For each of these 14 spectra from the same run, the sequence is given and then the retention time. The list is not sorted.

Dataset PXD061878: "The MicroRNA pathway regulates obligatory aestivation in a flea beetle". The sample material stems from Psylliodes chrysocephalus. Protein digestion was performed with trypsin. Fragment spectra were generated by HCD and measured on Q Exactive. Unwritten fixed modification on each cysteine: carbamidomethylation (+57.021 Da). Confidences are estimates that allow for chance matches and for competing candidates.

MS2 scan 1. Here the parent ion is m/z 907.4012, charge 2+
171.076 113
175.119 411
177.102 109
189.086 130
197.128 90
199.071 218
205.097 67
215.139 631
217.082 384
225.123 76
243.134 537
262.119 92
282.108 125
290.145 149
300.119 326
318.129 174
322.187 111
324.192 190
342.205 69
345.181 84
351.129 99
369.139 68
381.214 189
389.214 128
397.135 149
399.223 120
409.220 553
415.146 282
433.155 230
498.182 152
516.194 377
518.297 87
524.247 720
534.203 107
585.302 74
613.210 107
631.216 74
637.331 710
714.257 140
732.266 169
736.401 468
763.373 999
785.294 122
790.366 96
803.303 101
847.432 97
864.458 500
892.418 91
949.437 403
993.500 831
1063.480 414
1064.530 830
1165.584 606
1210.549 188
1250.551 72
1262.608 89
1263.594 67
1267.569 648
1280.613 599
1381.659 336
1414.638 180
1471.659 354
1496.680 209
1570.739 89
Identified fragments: 993.50 -> y8, 1064.53 -> y9, 524.25 -> y4, 637.33 -> y5, 1165.58 -> y10, 1280.61 -> y11, 409.22 -> y3, 864.46 -> y7, 736.40 -> y6, 175.12 -> y1, 217.08 -> b2, 516.19 -> b5-H2O, 1381.66 -> y12, 300.12 -> b3-H2O, 415.15 -> b4-H2O, 433.16 -> b4, 199.07 -> b2-H2O, 1496.68 -> y13, 318.13 -> b3, 732.27 -> b7-H2O, 189.09 -> a2, 322.19 -> y2, 534.20 -> b5, 803.30 -> b8-H2O, 847.43 -> y7-NH3, 790.37 -> y14-H2O++, 1262.61 -> y11-H2O, 631.22 -> b6-H2O, 1263.59 -> y11-NH3
Candidate: ESTDTDTAEQVIDSFR (90%)
Likely also present: EIVGFGFNGEPNYVDR [z=2] - 243.13 -> b2, 290.15 -> y2, 342.21 -> b3, 389.21 -> y3, 399.22 -> b4, 763.37 -> y6, 892.42 -> y7, 949.44 -> y8, 1063.48 -> y9, 1210.55 -> y10, 1267.57 -> y11, 1414.64 -> y12, 1471.66 -> y13
tR = 59.2 min

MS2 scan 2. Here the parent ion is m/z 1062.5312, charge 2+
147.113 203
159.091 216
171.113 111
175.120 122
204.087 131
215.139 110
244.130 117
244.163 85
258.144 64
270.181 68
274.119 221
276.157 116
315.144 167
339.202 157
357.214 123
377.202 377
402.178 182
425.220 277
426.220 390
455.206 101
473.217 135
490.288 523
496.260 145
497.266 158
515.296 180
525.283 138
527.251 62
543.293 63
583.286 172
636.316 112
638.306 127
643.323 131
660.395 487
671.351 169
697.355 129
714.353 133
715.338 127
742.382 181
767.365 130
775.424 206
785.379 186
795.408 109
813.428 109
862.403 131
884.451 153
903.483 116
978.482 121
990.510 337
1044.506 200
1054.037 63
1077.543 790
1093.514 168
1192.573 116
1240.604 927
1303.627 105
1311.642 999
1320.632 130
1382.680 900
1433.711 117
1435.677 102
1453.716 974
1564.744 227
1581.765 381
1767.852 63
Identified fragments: 1311.64 -> y12, 1453.72 -> y14, 1240.60 -> y11, 1382.68 -> y13, 1077.54 -> y10, 490.29 -> y4, 660.40 -> y6, 1581.77 -> y15, 377.20 -> y3, 990.51 -> y9, 1564.74 -> y15-NH3, 274.12 -> internal SW, 159.09 -> immonium W, 775.42 -> y7, 147.11 -> y1, 402.18 -> internal SWQ, 742.38 -> b7, 515.30 -> a5, 671.35 -> b6, 315.14 -> internal WQ, 339.20 -> b4-H2O, 525.28 -> b5-H2O, 473.22 -> internal SWQA, 357.21 -> b4, 244.13 -> internal GVS, 903.48 -> y8, 276.16 -> y2, 171.11 -> b2, 215.14 -> internal LT, 813.43 -> b8, 795.41 -> b8-H2O, 270.18 -> b3, 258.14 -> y2-H2O, 543.29 -> b5, 1767.85 -> y16
Candidate: LGVSWQAAAYSSQDGILTEK (99%)
tR = 59.1 min

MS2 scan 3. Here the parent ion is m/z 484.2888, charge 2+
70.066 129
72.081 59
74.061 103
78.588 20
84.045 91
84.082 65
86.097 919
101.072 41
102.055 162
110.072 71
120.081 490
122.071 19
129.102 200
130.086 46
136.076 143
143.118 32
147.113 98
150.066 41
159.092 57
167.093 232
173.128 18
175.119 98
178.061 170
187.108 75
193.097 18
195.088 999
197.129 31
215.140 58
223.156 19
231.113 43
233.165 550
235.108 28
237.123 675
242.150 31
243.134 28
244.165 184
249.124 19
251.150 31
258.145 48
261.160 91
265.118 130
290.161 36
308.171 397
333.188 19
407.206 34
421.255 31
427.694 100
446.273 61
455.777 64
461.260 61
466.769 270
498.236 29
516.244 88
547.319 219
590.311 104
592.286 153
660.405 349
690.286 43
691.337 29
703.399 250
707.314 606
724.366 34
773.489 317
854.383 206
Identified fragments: 195.09 -> b2, 86.10 -> immonium L/I, 308.17 -> b3, 660.41 -> y6, 773.49 -> y7, 167.09 -> a2, 547.32 -> y5, 74.06 -> immonium T, 175.12 -> y1, 110.07 -> immonium H, 455.78 -> y8++, 446.27 -> y4, 290.16 -> b3-H2O, 421.26 -> b4, 333.19 -> y3
Candidate: GHLLTLTGR (99%)
tR = 23.6 min

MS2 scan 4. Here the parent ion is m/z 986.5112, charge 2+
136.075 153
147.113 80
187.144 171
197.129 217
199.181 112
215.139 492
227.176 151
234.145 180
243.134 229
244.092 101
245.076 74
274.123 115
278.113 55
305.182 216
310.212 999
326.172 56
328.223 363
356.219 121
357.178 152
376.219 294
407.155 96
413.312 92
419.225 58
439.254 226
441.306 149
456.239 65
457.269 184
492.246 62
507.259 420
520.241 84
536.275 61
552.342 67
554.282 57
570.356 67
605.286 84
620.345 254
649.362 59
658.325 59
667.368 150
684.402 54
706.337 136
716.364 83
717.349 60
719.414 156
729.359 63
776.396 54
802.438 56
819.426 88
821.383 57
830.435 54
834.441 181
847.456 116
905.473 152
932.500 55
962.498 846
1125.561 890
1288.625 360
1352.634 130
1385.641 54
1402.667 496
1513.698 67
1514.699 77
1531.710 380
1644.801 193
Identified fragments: 310.21 -> b3-H2O, 1125.56 -> y11, 962.50 -> y10, 1402.67 -> y13, 215.14 -> b2, 507.26 -> y5, 1531.71 -> y14, 328.22 -> b3, 1288.63 -> y12, 376.22 -> y4, 620.35 -> y6, 243.13 -> internal LE, 197.13 -> b2-H2O, 305.18 -> y3, 1644.80 -> y15, 457.27 -> internal TILE, 834.44 -> y8, 234.15 -> y2, 187.14 -> a2, 719.41 -> y7, 136.08 -> immonium Y, 357.18 -> internal LEN, 905.47 -> y9, 227.18 -> internal IL, 667.37 -> b6-NH3, 441.31 -> b4, 356.22 -> internal ILE, 847.46 -> b7, 274.12 -> internal MAA, 199.18 -> internal IL-CO, 244.09 -> internal EN, 407.16 -> internal ENY, 413.31 -> a4, 520.24 -> internal LENY, 147.11 -> y1, 1514.70 -> y14-H2O 13C, 552.34 -> b5-H2O, 1513.70 -> y14-H2O, 554.28 -> y11-H2O++, 278.11 -> internal NY, 830.44 -> b7-NH3, 1385.64 -> y13-NH3
Candidate: LTILENYYGADVIMAASK (99%)
tR = 72.6 min

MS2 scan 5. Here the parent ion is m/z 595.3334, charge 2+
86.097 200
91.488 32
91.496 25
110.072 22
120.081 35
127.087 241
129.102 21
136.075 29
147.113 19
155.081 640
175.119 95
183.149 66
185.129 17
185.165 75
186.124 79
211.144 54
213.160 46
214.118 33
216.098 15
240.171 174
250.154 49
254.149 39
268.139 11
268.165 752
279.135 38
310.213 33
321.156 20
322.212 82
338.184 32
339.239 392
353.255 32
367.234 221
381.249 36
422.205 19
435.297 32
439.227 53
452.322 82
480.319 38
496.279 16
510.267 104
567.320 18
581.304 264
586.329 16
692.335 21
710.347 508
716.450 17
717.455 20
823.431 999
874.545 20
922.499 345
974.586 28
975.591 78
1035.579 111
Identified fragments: 823.43 -> y7, 268.17 -> b3, 155.08 -> b2, 710.35 -> y6, 339.24 -> a4, 922.50 -> y8, 581.30 -> y5, 127.09 -> a2, 367.23 -> b4, 86.10 -> immonium L/I, 240.17 -> a3, 1035.58 -> y9, 510.27 -> y4, 175.12 -> y1, 452.32 -> a5, 185.17 -> internal LV-CO, 183.15 -> internal PL-CO, 211.14 -> internal PL, 439.23 -> y3, 250.15 -> b3-H2O, 213.16 -> internal LV, 480.32 -> b5, 310.21 -> internal PLV, 338.18 -> y2, 136.08 -> immonium Y, 692.34 -> y6-H2O, 321.16 -> y2-NH3, 422.21 -> y3-NH3, 586.33 -> prec-H2O++
Candidate: GPLVIEAATYR (99%)
tR = 38.4 min

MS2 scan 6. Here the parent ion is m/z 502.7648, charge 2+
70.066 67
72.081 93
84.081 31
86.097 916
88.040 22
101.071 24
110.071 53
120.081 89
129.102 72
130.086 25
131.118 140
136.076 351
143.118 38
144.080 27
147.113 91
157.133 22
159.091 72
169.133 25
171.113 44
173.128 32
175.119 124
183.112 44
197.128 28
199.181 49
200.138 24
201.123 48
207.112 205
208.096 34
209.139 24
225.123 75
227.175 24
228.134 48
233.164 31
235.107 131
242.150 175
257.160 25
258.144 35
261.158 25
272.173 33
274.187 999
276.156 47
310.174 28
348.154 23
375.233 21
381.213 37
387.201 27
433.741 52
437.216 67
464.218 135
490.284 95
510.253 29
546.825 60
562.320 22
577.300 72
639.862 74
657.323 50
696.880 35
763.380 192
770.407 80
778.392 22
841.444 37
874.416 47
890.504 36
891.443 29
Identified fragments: 86.10 -> immonium L/I, 763.38 -> y6, 242.15 -> b2, 464.22 -> y4, 147.11 -> y1, 225.12 -> b2-NH3, 129.10 -> y1-H2O, 159.09 -> immonium W, 577.30 -> y5, 437.22 -> y7-H2O++, 276.16 -> y2, 874.42 -> y7-NH3, 258.14 -> y2-H2O, 84.08 -> immonium K-NH3, 891.44 -> y7, 130.09 -> y1-NH3, 101.07 -> immonium Q
Candidate: IQWLGMEK (99%)
Likely also present: YALFEAYK [z=2] - 235.11 -> b2, 310.17 -> y2, 381.21 -> y3, 510.25 -> y4, 657.32 -> y5, 770.41 -> y6, 841.44 -> y7
tR = 40.0 min

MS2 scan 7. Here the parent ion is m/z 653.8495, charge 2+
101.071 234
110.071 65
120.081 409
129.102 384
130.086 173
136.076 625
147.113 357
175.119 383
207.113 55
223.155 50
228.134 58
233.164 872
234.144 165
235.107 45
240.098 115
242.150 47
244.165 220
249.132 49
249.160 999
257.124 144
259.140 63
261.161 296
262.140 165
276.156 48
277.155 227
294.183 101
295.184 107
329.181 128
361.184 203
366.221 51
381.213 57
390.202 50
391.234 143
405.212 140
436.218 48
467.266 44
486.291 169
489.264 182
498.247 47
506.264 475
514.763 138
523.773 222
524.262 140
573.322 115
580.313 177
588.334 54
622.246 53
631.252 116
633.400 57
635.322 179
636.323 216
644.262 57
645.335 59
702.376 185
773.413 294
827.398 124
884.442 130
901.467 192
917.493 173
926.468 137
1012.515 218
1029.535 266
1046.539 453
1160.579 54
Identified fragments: 233.16 -> a2, 1046.54 -> y9, 120.08 -> immonium F, 129.10 -> y1-H2O, 147.11 -> y1, 261.16 -> b2, 523.77 -> y9++, 580.31 -> y10++, 917.49 -> y8, 130.09 -> y1-NH3, 486.29 -> y4, 514.76 -> y9-H2O++, 573.32 -> y5, 645.34 -> prec-NH3++, 1160.58 -> b10, 390.20 -> b3, 276.16 -> y2
Candidate: FIETDKSPLEK (99%)
tR = 23.1 min

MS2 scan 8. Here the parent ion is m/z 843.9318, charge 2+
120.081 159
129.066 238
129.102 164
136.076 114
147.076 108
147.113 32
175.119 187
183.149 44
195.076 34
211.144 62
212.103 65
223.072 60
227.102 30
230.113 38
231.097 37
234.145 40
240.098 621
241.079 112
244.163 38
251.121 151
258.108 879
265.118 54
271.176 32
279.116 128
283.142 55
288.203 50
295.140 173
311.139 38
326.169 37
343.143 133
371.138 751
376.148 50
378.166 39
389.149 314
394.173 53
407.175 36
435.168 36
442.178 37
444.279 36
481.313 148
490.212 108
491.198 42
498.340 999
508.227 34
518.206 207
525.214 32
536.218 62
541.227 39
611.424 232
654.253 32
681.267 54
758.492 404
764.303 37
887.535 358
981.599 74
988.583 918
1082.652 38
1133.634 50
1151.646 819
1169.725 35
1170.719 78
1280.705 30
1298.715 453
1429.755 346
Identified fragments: 498.34 -> y4, 988.58 -> y8, 258.11 -> b2, 1151.65 -> y9, 371.14 -> b3-H2O, 240.10 -> b2-H2O, 1298.72 -> y10, 758.49 -> y6, 887.54 -> y7, 1429.76 -> y11, 389.15 -> b3, 611.42 -> y5, 518.21 -> b4-H2O, 175.12 -> y1, 120.08 -> immonium F, 251.12 -> internal MF-CO, 481.31 -> y4-NH3, 279.12 -> internal MF, 136.08 -> immonium Y, 241.08 -> b2-NH3, 536.22 -> b4, 211.14 -> internal IP, 283.14 -> internal FY-CO, 681.27 -> b5-H2O, 265.12 -> internal YT, 1133.63 -> y9-H2O, 288.20 -> y2, 183.15 -> internal IP-CO, 378.17 -> internal TEF, 541.23 -> internal FYTE, 311.14 -> internal FY, 230.11 -> a2, 442.18 -> internal MFY, 231.10 -> internal TE, 407.18 -> internal QMF, 271.18 -> y2-NH3, 1280.71 -> y10-H2O
Candidate: EQMFYTEFIPLLR (99%)
tR = 82.2 min

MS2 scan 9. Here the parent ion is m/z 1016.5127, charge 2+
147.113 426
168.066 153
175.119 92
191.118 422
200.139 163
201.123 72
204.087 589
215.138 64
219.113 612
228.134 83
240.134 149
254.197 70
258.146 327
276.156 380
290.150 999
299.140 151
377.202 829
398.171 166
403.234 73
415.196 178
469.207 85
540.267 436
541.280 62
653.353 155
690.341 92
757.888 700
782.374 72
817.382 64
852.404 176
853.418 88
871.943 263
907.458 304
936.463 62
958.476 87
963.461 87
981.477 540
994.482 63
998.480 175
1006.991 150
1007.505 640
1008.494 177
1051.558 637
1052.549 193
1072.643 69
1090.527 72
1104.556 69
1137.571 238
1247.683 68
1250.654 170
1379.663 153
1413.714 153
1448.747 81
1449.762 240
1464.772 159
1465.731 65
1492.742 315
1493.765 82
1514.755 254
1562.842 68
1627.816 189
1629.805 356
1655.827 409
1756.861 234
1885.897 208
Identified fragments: 290.15 -> b3, 377.20 -> y3, 757.89 -> y12++, 1007.51 -> prec-H2O++, 1051.56 -> b9, 219.11 -> b2, 981.48 -> y8, 540.27 -> y4, 147.11 -> y1, 191.12 -> a2, 1655.83 -> b14, 276.16 -> y2, 1629.81 -> y13, 258.15 -> y2-H2O, 1492.74 -> b13, 907.46 -> y15++, 871.94 -> y14++, 1514.76 -> y12, 1137.57 -> y9, 1756.86 -> b15, 1885.90 -> b16, 1250.65 -> y10, 1464.77 -> a13, 653.35 -> y5, 1413.71 -> y11, 1379.66 -> b12, 690.34 -> b12++, 963.46 -> y8-H2O, 403.23 -> b4, 782.37 -> b7
Candidate: AFALDTYLRPACLYTEK (99%)
tR = 59.1 min

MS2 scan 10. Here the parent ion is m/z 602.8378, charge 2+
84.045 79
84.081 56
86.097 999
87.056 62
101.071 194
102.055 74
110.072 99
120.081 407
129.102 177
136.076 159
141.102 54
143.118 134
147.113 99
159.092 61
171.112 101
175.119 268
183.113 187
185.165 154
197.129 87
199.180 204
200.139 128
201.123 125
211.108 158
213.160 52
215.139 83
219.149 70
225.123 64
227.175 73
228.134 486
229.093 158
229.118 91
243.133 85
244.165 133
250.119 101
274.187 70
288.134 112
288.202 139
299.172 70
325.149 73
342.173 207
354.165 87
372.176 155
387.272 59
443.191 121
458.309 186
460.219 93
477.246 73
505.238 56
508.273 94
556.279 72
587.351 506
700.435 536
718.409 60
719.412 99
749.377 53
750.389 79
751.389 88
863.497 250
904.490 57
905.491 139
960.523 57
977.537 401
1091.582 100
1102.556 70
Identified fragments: 86.10 -> immonium L/I, 700.44 -> y6, 587.35 -> y5, 228.13 -> b2, 977.54 -> y8, 175.12 -> y1, 863.50 -> y7, 342.17 -> b3, 458.31 -> y4, 136.08 -> immonium Y, 229.09 -> internal NN, 211.11 -> b2-NH3, 185.17 -> internal IV-CO, 200.14 -> a2, 1091.58 -> y9, 243.13 -> internal IE, 215.14 -> internal IE-CO, 84.05 -> immonium E-H2O, 102.06 -> immonium E, 325.15 -> b3-NH3, 477.25 -> a4, 274.19 -> y2, 225.12 -> internal IE-H2O, 87.06 -> immonium N, 387.27 -> y3, 960.52 -> y8-NH3, 505.24 -> b4, 213.16 -> internal IV
Candidate: LNNYIEAIVR (99%)
tR = 48.0 min

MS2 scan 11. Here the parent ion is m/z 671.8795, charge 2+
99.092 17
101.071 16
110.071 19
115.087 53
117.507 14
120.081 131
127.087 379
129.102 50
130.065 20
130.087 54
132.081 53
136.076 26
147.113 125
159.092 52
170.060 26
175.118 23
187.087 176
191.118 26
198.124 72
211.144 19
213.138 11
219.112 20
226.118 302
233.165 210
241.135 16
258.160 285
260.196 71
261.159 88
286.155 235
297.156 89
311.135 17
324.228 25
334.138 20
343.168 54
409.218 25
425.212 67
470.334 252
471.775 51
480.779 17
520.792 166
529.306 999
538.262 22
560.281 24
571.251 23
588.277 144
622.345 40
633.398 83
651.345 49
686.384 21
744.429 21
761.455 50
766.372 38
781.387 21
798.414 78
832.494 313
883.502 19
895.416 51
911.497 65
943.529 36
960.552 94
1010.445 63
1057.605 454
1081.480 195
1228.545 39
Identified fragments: 529.31 -> y9++, 1057.61 -> y9, 832.49 -> y7, 226.12 -> internal PQ, 258.16 -> a2, 470.33 -> y4, 286.16 -> b2, 520.79 -> y9-NH3++, 588.28 -> internal PQAQY, 147.11 -> y1, 960.55 -> y8, 297.16 -> internal PQA, 633.40 -> y5, 198.12 -> internal PQ-CO, 260.20 -> y2, 425.21 -> internal PQAQ, 130.09 -> y1-NH3, 159.09 -> immonium W, 761.46 -> y6, 129.10 -> y1-H2O, 622.35 -> y10++, 943.53 -> y8-NH3, 136.08 -> immonium Y, 324.23 -> internal PLI, 744.43 -> y6-NH3, 211.14 -> internal PL, 480.78 -> y8++, 101.07 -> immonium Q
Candidate: VWPQAQYPLIK (99%)
tR = 49.8 min

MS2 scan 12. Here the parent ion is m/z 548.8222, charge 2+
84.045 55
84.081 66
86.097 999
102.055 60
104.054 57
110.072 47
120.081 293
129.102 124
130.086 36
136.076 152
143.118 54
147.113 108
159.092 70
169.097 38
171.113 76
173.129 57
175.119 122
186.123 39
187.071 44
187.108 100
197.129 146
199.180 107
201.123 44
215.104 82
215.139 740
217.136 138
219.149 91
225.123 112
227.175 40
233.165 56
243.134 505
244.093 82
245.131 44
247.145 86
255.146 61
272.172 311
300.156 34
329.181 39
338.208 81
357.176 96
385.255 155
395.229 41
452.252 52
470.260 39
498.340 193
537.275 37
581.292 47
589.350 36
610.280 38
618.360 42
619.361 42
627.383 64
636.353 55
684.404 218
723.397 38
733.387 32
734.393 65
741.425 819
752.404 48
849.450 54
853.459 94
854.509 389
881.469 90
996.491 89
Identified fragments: 86.10 -> immonium L/I, 741.43 -> y7, 215.14 -> a2, 243.13 -> b2, 854.51 -> y8, 272.17 -> y2, 684.40 -> y6, 498.34 -> y4, 385.26 -> y3, 175.12 -> y1, 225.12 -> b2-H2O, 199.18 -> internal LL-CO, 357.18 -> internal LGGE, 244.09 -> internal GGE, 338.21 -> b3-H2O, 171.11 -> internal LG, 627.38 -> y5, 255.15 -> y2-NH3, 102.06 -> a1, 84.05 -> immonium E-H2O, 143.12 -> internal LG-CO, 452.25 -> b5-H2O, 581.29 -> b6-H2O, 187.07 -> internal GE, 395.23 -> b4-H2O, 227.18 -> internal LL, 470.26 -> b5, 300.16 -> internal GEI
Candidate: ELLGGEIIPR (99%)
tR = 49.1 min

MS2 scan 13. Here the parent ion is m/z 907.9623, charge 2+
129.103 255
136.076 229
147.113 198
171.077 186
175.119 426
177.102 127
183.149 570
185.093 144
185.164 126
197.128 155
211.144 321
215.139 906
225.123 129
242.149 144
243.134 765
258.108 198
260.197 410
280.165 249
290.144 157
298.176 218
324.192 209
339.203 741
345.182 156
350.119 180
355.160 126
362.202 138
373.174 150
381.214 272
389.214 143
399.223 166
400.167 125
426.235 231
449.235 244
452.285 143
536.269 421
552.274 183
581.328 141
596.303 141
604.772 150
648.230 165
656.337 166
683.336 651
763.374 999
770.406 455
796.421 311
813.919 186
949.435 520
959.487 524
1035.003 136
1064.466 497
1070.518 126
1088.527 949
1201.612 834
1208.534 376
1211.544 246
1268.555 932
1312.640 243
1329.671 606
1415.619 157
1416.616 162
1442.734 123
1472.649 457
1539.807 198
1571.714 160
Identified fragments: 1088.53 -> y9, 1201.61 -> y10, 339.20 -> internal PIQ, 683.34 -> y6, 1329.67 -> y11, 959.49 -> y8, 770.41 -> y13++, 536.27 -> y5, 796.42 -> y7, 129.10 -> y1-H2O, 280.17 -> internal SPI-H2O, 449.24 -> y4, 1312.64 -> y11-NH3, 426.24 -> internal SPIQ, 136.08 -> immonium Y, 298.18 -> internal SPI, 147.11 -> y1, 258.11 -> b3-H2O, 1539.81 -> y13, 171.08 -> b2-H2O, 813.92 -> y14++, 656.34 -> y11-H2O++, 373.17 -> b4, 452.29 -> internal PIQI, 596.30 -> b6-H2O, 581.33 -> internal PIQIE, 362.20 -> y3, 355.16 -> b4-H2O, 1070.52 -> y9-H2O
Candidate: TSSPIQIEYIFSSNTK (99%)
tR = 62.2 min

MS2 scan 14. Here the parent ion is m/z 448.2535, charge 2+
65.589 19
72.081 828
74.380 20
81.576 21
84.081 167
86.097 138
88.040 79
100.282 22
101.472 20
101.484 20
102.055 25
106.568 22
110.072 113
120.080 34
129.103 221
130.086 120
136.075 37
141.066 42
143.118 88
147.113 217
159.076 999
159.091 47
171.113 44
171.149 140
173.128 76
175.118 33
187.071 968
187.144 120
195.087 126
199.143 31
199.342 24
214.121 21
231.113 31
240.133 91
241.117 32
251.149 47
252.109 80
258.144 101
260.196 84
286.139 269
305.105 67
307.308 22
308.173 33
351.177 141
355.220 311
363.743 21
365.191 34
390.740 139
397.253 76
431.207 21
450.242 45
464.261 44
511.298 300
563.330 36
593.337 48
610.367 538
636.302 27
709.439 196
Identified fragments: 159.08 -> a2, 187.07 -> b2, 72.08 -> immonium V, 610.37 -> y5, 355.22 -> y6++, 511.30 -> y4, 286.14 -> b3, 129.10 -> y1-H2O, 147.11 -> y1, 709.44 -> y6, 84.08 -> immonium K-NH3, 351.18 -> internal VNH, 171.15 -> internal VV-CO, 390.74 -> y7++, 86.10 -> immonium L/I, 130.09 -> y1-NH3, 110.07 -> immonium H, 258.14 -> a3, 143.12 -> internal AV-CO, 260.20 -> y2, 252.11 -> internal NH, 88.04 -> a1, 397.25 -> y3, 593.34 -> y5-NH3, 251.15 -> internal HI, 450.24 -> internal VVNH, 464.26 -> internal VNHI, 171.11 -> internal AV, 365.19 -> internal NHI, 199.14 -> internal VV, 636.30 -> b6
Candidate: DAVVNHIK (99%)
tR = 15.8 min